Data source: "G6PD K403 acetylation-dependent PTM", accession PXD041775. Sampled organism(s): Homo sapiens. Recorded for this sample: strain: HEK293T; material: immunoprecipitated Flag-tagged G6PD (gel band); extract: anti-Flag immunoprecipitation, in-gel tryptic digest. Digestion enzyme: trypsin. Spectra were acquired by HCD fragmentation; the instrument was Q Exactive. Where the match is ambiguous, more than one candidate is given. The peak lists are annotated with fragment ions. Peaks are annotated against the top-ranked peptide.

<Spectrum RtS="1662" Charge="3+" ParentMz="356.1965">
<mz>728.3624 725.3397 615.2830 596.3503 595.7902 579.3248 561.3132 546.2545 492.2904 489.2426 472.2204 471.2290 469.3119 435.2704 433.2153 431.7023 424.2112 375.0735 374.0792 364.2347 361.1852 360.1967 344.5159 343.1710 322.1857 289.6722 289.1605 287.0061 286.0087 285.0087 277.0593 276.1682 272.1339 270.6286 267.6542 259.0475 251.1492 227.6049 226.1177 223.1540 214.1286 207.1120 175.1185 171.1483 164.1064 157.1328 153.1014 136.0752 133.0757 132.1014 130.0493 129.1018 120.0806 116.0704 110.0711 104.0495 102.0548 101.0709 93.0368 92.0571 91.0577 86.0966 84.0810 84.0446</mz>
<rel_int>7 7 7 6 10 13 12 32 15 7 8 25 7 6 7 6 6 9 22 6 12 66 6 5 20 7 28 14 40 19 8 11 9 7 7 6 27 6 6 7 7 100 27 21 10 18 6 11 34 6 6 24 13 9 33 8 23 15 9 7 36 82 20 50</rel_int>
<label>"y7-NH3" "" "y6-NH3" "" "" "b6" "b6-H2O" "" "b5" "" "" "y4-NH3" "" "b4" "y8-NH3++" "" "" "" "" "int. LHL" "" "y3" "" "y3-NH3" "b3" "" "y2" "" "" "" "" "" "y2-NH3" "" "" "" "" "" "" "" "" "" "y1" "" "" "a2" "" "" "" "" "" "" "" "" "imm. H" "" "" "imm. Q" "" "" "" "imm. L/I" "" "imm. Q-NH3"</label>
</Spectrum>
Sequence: ALHLGSQANR (confidence 99%)
Chemical formula: C44H75N17O14
Monoisotopic mass: 1065.5679 Da
Precursor mass error: -0.3 ppm
Matched intensity: 41%
Bond coverage: 7 of 9
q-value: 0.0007
From protein: Glucose-6-phosphate 1-dehydrogenase (G6PD, P11413)
Residues: 127-136